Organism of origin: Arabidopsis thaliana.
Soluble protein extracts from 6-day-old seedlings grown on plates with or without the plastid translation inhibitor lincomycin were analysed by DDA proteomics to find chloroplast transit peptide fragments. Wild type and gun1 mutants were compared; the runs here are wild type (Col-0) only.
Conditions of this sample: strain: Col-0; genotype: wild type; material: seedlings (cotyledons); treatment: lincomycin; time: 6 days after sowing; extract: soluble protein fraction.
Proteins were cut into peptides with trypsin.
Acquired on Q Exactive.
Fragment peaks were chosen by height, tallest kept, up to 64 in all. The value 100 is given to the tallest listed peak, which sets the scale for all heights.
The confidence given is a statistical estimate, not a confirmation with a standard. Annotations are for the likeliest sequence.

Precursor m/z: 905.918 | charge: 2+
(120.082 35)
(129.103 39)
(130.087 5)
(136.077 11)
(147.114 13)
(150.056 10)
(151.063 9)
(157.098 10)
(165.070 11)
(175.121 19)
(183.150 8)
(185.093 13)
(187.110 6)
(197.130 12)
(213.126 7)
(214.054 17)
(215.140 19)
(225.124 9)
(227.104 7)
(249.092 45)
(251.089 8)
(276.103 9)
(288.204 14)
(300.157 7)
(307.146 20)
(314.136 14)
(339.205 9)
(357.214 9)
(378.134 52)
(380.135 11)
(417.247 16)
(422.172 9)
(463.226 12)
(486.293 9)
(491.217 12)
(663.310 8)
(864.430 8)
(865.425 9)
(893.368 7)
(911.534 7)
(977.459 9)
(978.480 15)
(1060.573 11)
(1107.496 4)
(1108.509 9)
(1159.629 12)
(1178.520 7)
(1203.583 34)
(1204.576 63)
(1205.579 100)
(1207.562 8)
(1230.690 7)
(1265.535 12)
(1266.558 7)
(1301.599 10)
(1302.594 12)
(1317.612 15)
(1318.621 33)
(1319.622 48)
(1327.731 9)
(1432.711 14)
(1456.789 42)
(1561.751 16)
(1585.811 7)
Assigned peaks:
Imm-F 120.082
y1-H2O 129.103
y1-NH3 130.087
y1 147.114
a2 215.140
b2-H2O 225.124
b3 300.157
y2 307.146
y3 422.172
y8 893.368
y11 1178.520
b12 1203.583
y12 1265.535
Potential peptides:
1. EIGFVSADVGLDADN(deam)C(cam)K (favoured, 80%)